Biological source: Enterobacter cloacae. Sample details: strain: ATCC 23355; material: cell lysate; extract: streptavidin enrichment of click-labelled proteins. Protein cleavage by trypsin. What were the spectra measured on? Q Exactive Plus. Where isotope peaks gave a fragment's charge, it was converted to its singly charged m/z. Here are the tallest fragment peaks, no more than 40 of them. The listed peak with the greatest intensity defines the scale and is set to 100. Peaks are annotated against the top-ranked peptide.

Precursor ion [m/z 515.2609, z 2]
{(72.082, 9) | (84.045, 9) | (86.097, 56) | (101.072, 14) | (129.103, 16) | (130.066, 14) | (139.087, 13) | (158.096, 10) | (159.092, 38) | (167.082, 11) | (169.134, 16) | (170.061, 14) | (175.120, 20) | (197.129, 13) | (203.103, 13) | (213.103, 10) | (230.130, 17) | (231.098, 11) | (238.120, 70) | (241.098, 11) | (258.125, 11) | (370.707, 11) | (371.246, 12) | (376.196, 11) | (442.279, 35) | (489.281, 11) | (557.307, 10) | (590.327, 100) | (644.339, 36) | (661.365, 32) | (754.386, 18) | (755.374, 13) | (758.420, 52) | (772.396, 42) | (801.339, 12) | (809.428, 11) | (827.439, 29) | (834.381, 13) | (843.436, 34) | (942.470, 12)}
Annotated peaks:
* 175.120 = y1 +R
* 371.246 = y3 +PV
* 442.279 = y4 +A
* 557.307 = y5 +D
* 644.339 = y6 +S
* 772.396 = y7 +Q
* 843.436 = y8 +A
* 258.125 = b2 +WA
* 754.386 = y7-H2O
* 755.374 = y7-NH3
* 230.130 = a2
* 72.082 = immonium V
* 84.045 = immonium Q-NH3
* 101.072 = immonium Q
* 159.092 = immonium W
Match: WAQSDAPVR - high
Modified residues: none | Matched intensity: 36% | Cleavages seen: 7 of 8 | From protein: tRNA pseudouridine synthase D (truD, A0AA42UA54) | Residues: 178-186